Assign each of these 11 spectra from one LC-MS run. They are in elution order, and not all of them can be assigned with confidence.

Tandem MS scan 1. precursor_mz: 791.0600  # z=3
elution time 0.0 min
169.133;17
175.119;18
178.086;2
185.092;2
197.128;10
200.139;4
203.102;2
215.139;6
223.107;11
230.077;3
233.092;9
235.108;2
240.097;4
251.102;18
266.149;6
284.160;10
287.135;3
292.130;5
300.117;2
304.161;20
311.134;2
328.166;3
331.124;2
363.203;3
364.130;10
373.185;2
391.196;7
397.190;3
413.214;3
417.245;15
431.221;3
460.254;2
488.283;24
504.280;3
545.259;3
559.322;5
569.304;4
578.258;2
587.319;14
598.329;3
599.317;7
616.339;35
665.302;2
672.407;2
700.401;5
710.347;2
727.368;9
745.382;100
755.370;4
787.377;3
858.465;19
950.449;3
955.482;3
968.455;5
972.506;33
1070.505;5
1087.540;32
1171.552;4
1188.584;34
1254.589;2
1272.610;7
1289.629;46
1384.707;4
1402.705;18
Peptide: YSMPVSFGVLTTDNIEQAIER isolated at M+1
Reliability: 0.90
Formula: C104H164N26O35S
Assignments: 745.382 y6, 1289.629 y11, 616.339 y5, 1188.584 y10, 972.506 y8, 1087.540 y9, 488.283 y4, 304.161 y2, 858.465 y7, 175.119 y1, 251.102 b2, 1402.705 y12, 169.133 internal-PV-CO, 417.245 y3, 587.319 internal-PVSFGV, 223.107 a2, 364.130 b3-H2O, 197.128 internal-PV, 284.160 internal-PVS, 233.092 b2-H2O, 727.368 y6-H2O, 391.196 internal-VSFG, 1272.610 y11-NH3, 599.317 y5-NH3, 266.149 internal-PVS-H2O, 215.139 internal-LT, 968.455 b9, 1070.505 y9-NH3, 292.130 internal-SFG, 1171.552 y10-NH3, 1384.707 y12-H2O, 230.077 internal-DN, 328.166 internal-MPV, 950.449 b9-H2O, 955.482 y8-NH3, 287.135 y2-NH3, 598.329 y5-H2O, 203.102 internal-TT, 185.092 internal-TT-H2O, 235.108 internal-SF, 331.124 internal-TDN, 665.302 b6, 578.258 b5

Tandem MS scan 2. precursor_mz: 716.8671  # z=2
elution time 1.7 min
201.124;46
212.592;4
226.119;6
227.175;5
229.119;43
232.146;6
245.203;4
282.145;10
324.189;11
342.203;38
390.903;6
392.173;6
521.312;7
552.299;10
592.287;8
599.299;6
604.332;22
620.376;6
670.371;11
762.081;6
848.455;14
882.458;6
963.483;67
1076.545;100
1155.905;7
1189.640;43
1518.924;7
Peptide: unidentified

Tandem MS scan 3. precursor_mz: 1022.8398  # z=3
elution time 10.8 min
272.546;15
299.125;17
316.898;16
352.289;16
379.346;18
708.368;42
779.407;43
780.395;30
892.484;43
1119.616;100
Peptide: [Gln->pyro-Glu]-QIQEAHLDIEC[Carbamidomethyl]VC[Carbamidomethyl]SPAIGGILAGYELAR
Reliability: 0.60
Lower-ranked matches: anything else [0.40]
Assignments: 1119.616 y11, 779.407 y7, 892.484 y8, 708.368 y6

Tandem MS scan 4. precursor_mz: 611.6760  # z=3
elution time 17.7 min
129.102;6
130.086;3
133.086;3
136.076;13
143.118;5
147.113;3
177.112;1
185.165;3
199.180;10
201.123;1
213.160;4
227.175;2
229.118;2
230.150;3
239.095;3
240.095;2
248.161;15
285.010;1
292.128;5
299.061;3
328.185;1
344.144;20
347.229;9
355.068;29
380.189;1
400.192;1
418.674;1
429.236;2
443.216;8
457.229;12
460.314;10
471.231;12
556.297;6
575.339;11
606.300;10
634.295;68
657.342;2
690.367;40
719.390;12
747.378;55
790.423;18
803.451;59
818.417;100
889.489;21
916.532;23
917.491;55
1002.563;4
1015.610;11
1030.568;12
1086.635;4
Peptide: RNEAYIGVLIDDLITK
Reliability: 0.55
Lower-ranked matches: RNEAYIGLVIDDLITK [0.30]
Assignments (best match): 634.295 b5, 747.378 b6, 344.144 internal-IDD, 248.161 y2, 136.076 Y immonium, 471.231 b4, 457.229 internal-LIDD, 606.300 a5, 129.102 y1-H2O, 1086.635 y10, 230.150 y2-H2O, 130.086 y1-NH3, 147.113 y1, 400.192 b3

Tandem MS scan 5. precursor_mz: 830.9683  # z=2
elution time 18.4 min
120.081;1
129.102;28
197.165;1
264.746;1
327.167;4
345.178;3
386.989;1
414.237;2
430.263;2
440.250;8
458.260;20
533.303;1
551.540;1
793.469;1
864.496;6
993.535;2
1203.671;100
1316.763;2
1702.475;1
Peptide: DTKLPLEALFSTLGR
Reliability: 0.90
Formula: C75H125N19O23
Assignments: 1203.671 y11, 458.260 b4, 440.250 b4-H2O, 864.496 y8, 327.167 b3-H2O, 345.178 b3, 430.263 a4, 1316.763 y12, 993.535 y9, 533.303 y5, 120.081 F immonium

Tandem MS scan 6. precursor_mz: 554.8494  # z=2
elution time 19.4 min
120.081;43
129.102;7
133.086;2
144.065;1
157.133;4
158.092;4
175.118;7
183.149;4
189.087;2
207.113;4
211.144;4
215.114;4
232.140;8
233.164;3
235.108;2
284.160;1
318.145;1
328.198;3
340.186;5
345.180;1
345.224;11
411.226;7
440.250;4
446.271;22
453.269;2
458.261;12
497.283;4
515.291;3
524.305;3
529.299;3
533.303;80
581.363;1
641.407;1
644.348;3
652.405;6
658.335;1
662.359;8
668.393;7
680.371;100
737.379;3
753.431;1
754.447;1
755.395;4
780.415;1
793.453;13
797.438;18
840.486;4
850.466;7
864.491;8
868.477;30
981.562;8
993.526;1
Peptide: no peptide assigned
Several fragments fit a peptide of similar m/z: DTKLPLEALFSTLGR (3+), giving 175.118 y1, 232.140 y2, 345.224 y3, 446.271 y4, 458.261 b4, 533.303 y5, 680.371 y6, 793.453 y7, 797.438 b7, 864.491 y8, 868.477 b8, 981.562 b9

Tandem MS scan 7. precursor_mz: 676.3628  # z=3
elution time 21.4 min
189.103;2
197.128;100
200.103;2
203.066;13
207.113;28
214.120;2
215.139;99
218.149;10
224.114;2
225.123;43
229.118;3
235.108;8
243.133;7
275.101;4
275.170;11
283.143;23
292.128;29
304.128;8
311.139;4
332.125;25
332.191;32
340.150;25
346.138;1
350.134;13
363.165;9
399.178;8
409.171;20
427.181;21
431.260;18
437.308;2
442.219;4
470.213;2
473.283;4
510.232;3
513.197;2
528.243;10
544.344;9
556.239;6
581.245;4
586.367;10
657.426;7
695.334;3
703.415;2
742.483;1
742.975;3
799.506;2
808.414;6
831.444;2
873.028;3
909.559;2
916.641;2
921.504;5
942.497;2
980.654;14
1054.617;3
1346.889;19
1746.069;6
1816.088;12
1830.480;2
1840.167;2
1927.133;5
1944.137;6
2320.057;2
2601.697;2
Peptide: DEVTHLILFQNMINALR
Reliability: 0.90
Formula: C90H147N25O26S
Source protein: Ribonucleoside-diphosphate reductase subunit beta (nrdB, P55983)
Assignments: 427.181 b4-H2O, 586.367 y5, 808.414 b7, 921.504 b8, 473.283 y4, 695.334 b6, 831.444 y7
Likely co-fragmented peptide: EIDSFYQAFNHPLRPLLLIVGGAK (4+), giving 218.149 y2, 243.133 b2, 275.170 y3, 332.191 y4, 431.260 y5, 544.344 y6, 657.426 y7, 980.654 y10, 1346.889 y13, 1816.088 y17

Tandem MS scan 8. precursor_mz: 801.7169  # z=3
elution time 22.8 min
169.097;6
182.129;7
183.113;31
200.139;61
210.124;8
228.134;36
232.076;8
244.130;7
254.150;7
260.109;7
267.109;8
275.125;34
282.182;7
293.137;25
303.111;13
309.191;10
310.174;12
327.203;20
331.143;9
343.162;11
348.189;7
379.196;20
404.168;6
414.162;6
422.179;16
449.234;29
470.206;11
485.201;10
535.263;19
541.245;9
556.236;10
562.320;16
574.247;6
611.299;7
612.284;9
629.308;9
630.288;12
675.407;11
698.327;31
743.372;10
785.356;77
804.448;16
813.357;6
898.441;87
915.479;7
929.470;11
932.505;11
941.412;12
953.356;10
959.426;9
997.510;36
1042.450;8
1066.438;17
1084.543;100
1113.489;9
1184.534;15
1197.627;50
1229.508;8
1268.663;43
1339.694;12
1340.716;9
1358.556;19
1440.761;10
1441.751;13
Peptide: NDDNIDHEIYELQEILTNSK
Reliability: 0.90
Formula: C102H159N27O40
Assignments: 449.234 y4, 1358.556 b11, 1066.438 b9, 804.448 y7, 562.320 y5, 675.407 y6, 932.505 y8, 953.356 b8, 1229.508 b10, 915.479 y8-NH3, 348.189 y3
Likely co-fragmented peptide: QVVC[Carbamidomethyl]AASDGATAALSVISYLEHH (3+), giving 228.134 b2, 293.137 y2, 327.203 b3, 422.179 y3, 535.263 y4, 629.308 b6, 698.327 y5, 785.356 y6, 898.441 y7, 959.426 b10, 997.510 y8, 1084.543 y9, 1197.627 y10, 1268.663 y11, 1339.694 y12

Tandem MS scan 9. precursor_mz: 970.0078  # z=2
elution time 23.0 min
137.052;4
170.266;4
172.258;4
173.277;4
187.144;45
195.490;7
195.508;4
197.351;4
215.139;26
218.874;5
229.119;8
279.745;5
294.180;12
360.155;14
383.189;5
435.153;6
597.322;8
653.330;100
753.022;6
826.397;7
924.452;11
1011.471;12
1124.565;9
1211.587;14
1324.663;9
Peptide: TLIDATLSLSVGDPFDFK
Reliability: 0.90
Formula: C89H139N19O29
Assignments: 653.330 y5, 187.144 a2, 215.139 b2, 360.155 internal-DPF, 1211.587 y11, 294.180 y2, 1011.471 y9, 924.452 y8, 1124.565 y10, 1324.663 y12, 597.322 b6-H2O, 229.119 internal-ID

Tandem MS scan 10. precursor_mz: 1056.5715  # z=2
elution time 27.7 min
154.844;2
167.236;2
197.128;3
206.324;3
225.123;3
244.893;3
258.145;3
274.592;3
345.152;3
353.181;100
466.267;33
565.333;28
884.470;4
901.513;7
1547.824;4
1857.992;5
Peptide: [Gln->pyro-Glu]-QIQLVGDDLFVTNANILQK
Reliability: 0.45
Lower-ranked matches: [Gln->pyro-Glu]-QIQLVGDDLFVTNANLLQK [0.45]
Assignments (best match): 353.181 b3, 466.267 b4, 565.333 b5, 901.513 y8, 1547.824 y14, 884.470 y8-NH3, 258.145 y2-NH3, 225.123 b2, 197.128 a2

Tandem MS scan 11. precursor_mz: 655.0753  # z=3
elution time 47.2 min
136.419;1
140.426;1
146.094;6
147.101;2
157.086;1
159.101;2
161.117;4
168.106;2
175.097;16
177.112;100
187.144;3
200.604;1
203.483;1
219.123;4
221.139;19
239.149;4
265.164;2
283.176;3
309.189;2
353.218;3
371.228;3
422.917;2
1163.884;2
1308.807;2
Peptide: none found

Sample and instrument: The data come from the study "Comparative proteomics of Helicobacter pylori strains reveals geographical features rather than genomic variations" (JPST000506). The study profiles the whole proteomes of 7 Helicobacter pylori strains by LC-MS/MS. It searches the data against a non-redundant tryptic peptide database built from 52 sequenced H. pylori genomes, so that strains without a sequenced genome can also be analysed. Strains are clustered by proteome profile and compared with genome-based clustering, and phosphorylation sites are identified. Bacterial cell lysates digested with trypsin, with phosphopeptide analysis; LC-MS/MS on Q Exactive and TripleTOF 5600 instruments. Experimental condition: organism: Helicobacter pylori. Protein digestion was performed with trypsin.